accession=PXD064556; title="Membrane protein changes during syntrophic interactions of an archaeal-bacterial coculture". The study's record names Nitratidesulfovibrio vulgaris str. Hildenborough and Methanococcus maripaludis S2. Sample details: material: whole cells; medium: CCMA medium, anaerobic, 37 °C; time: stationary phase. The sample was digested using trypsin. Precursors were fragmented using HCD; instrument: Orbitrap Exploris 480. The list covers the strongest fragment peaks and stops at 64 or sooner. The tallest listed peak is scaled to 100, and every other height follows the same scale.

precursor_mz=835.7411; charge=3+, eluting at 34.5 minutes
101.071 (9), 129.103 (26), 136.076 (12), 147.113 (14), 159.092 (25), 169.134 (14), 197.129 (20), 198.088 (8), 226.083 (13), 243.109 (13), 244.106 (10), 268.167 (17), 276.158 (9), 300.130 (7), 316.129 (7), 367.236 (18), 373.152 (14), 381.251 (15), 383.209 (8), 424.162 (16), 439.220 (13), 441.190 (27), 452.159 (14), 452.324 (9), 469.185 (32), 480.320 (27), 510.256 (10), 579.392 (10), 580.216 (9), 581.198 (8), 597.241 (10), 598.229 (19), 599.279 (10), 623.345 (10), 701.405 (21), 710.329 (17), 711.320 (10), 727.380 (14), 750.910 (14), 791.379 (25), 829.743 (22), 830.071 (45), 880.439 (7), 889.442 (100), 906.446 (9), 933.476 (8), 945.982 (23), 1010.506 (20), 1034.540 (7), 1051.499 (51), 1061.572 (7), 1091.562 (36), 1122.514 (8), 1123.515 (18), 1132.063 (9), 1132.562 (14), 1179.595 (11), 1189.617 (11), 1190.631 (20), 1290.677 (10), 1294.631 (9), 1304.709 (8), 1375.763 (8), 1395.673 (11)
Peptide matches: {"QNGWEIPVWTDKPESDIAYEK": "secure, 99%"}
Error: +6.2 ppm; Bond coverage: 15 of 20; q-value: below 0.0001; From protein: L-glutamate gamma-semialdehyde dehydrogenase (putA, Q725V6); Protein positions: 322-342; Protein's organism: Nitratidesulfovibrio vulgaris; Measured neutral mass: 2504.201 Da
Ion assignments: 101.071: a1; 129.103: y1-H2O; 136.076: immonium Y; 147.113: y1; 159.092: immonium W; 226.083: b2-NH3; 243.109: b2; 276.158: y2; 300.130: b3; 316.129: internal WE; 373.152: internal GWE; 383.209: internal PVW; 439.220: y3; 469.185: b4-NH3; 510.256: y4; 597.241: b5-H2O; 598.229: b5-NH3; 623.345: y5; 710.329: b6-H2O; 711.320: b6-NH3; 727.380: internal PVWTDK; 791.379: y13++; 829.743: precursor-H2O+++; 830.071: precursor-NH3+++; 880.439: y15-H2O++; 889.442: y15++; 906.446: b8-H2O; 945.982: y16++; 1010.506: y17++; 1051.499: y9; 1132.063: y19++; 1132.562: y19++ M+1; 1179.595: y10; 1294.631: y11; 1395.673: y12
Another precursor seems to contribute: VPVALVGTTMPGGMVIK [z=2] - 197.129: b2; 367.236: b4; 480.320: b5; 579.392: b6; 701.405: y7; 1034.540: y10; 1091.562: y11; 1190.631: y12